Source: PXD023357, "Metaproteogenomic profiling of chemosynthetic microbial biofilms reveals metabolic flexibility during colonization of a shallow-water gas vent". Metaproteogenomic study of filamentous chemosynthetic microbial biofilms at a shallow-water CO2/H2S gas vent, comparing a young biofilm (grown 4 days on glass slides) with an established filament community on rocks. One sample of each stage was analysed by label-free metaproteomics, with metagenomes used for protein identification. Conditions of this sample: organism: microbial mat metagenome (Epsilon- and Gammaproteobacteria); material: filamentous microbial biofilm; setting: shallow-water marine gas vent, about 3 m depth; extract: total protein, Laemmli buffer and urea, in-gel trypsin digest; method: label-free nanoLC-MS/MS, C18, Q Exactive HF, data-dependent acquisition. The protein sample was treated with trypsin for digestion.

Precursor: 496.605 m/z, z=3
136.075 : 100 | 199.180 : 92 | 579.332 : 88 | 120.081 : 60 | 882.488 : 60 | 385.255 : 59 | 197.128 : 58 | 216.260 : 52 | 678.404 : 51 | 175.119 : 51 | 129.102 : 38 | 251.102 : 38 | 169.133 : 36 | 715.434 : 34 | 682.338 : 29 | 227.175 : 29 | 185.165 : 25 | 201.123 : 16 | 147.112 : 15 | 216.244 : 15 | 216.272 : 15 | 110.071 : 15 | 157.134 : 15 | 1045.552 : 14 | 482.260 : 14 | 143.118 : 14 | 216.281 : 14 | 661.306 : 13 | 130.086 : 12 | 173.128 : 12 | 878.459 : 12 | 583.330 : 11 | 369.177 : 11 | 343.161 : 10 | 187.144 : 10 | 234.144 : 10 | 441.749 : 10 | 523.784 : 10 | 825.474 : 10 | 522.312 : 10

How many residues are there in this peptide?
Residue count: 13.

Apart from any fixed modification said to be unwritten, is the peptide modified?
None.

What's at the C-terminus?
Arginine, symbol R.

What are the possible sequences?
ILTDYGFVGHPLR
Conf.: confident

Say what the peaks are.
- H immonium, 110.07
- F immonium, 120.08
- Y immonium, 136.08
- y1, 175.12
- a2, 199.18
- b2, 227.18
- y3, 385.26
- y8++, 441.75
- y4, 522.31
- y5, 579.33
- y6, 678.40
- y7, 825.47
- y8, 882.49
- y9, 1045.55

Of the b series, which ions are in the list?
b2.

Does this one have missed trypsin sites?
It has none.

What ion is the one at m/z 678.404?
Ion: y6. m/z: 678.404. Corresponds to the last 6 residues (VGHPLR), charge 1+.

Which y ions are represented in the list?
y1, y3, y4, y5, y6, y7, y8 and y9.